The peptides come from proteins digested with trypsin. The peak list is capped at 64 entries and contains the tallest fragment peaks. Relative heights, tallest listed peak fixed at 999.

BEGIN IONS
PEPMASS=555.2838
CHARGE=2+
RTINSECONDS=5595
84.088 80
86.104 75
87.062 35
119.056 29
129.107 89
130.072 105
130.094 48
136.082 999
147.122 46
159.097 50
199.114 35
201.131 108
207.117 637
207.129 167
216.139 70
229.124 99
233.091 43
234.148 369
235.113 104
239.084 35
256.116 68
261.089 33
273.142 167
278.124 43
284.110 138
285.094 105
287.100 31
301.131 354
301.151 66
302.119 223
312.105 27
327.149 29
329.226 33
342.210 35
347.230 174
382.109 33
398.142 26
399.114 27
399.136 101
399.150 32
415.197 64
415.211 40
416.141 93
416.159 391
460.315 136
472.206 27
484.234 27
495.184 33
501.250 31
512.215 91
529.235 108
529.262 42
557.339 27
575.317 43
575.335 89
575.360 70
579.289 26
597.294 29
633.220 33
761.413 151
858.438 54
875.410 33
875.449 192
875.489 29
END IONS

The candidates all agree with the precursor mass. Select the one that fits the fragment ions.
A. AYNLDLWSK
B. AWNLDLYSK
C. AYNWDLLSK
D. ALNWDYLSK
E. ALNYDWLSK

Selected: C, AYNWDLLSK. Matching the b and y ions to the spectrum gives 4 for A, 1 for B, 7 for C, 2 for D and 2 for E.

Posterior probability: 99%
Interpreted peaks: 207.117 is a(2) | 216.139 is y(2)-H2O | 234.148 is y(2) | 235.113 is b(2) | 329.226 is y(3)-H2O | 347.230 is y(3) | 415.197 is int WDL | 416.159 is int NWD | 460.315 is y(4) | 529.235 is int NWDL | 557.339 is y(5)-H2O | 575.335 is y(5) | 633.220 is b(5)-NH3 | 761.413 is y(6) | 858.438 is b(7)-H2O | 875.449 is y(7)